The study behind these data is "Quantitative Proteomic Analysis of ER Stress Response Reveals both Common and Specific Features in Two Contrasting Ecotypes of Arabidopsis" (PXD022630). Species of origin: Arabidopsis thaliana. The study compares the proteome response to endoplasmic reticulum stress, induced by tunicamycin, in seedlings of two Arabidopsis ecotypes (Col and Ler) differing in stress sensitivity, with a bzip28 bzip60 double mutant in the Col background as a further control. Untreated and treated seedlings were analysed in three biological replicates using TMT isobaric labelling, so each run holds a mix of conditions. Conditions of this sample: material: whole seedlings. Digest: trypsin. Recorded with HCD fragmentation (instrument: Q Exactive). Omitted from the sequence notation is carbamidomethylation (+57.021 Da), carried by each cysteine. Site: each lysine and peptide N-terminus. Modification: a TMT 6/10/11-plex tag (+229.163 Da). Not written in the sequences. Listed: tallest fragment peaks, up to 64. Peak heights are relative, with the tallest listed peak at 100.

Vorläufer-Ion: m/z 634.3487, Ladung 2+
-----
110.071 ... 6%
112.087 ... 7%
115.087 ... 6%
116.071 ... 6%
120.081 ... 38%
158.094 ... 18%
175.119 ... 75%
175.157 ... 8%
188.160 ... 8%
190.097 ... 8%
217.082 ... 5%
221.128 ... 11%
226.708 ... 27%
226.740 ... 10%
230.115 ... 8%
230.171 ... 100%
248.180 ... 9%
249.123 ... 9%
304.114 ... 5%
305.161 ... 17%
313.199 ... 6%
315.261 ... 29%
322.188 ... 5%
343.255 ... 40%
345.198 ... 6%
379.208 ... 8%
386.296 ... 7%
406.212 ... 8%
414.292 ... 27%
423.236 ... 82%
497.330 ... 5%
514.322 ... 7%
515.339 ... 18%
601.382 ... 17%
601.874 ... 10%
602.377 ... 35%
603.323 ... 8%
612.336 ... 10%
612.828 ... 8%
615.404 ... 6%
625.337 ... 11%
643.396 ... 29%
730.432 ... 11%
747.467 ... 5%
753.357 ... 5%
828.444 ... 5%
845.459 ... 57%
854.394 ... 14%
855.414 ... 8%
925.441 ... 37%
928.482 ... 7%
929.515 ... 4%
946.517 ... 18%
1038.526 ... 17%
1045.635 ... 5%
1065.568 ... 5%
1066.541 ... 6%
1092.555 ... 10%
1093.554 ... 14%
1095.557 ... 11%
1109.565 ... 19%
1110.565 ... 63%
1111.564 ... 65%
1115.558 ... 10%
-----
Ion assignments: 175.119 y1+ +R | 322.188 y2+ +F | 423.236 y3+ +T | 753.357 y6+ +QSD | 925.441 y8+ +AT | 343.255 b1+ +L | 414.292 b2+ +A | 515.339 b3+ +T | 643.396 b4+ +Q | 730.432 b5+ +S | 845.459 b6+ +D | 158.094 y1-NH3+ | 305.161 y2-NH3+ | 406.212 y3-NH3+ | 497.330 b3-H2O+ | 315.261 a1+ | 386.296 a2+ | 615.404 a4+ | 625.337 parent-H2O++ | 217.082 internal-DT | 221.128 internal-TF-CO | 230.115 internal-TQ | 249.123 internal-TF | 304.114 internal-SDT | 112.087 immonium R-NH3 | 120.081 immonium F | 230.171 intact tag
Match: LATQSDTFR (prob. 0.99)
Modifications: only the fixed ones | Elemental formula: C52[13C]4H91N14[15N]O18 | Calculated mass: 1266.6771 Da | Mass error: +4.5 ppm | Share of listed intensity explained: 58% | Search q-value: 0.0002 | From protein: Flavin-containing monooxygenase FMO GS-OX5 (FMOGS-OX5, A8MRX0) | Taxon: Arabidopsis thaliana | Neutral mass: 1266.683 Da